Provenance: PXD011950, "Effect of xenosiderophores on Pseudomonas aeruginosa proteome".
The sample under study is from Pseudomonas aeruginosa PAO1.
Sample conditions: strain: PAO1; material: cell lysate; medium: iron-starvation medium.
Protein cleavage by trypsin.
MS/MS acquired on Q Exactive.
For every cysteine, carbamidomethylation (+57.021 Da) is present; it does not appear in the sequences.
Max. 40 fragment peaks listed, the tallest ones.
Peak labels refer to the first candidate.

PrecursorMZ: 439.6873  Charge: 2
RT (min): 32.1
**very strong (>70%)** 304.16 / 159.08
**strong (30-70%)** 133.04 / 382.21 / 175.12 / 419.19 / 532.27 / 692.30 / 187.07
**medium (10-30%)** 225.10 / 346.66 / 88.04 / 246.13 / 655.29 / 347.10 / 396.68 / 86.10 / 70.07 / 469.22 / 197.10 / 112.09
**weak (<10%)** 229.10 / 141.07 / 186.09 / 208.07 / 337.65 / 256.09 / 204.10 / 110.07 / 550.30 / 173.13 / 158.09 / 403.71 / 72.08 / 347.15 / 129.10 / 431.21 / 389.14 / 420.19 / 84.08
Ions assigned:
mz,ion
86.10,imm. L/I
88.04,a1
112.09,imm. R-NH3
133.04,imm. C(cam)
158.09,y1-NH3
159.08,a2
175.12,y1
187.07,b2
304.16,y2
337.65,y5-H2O 2+
346.66,y5 2+
347.10,b3
419.19,y3
532.27,y4
692.30,y5
Suggested sequence: DACLDER
Estimated probability: 98%
Modifications: only the fixed ones
Chemical formula: C33H55N11O15S
Calculated monoisotopic mass: 877.3600 Da
Matched intensity: 66%
Bond coverage: 5 of 6
Source protein: Probable ATP-binding component of ABC transporter (PA4223, Q9HWG6)
Position in protein: 441-447
Residues whose order the peaks leave open: D1-A2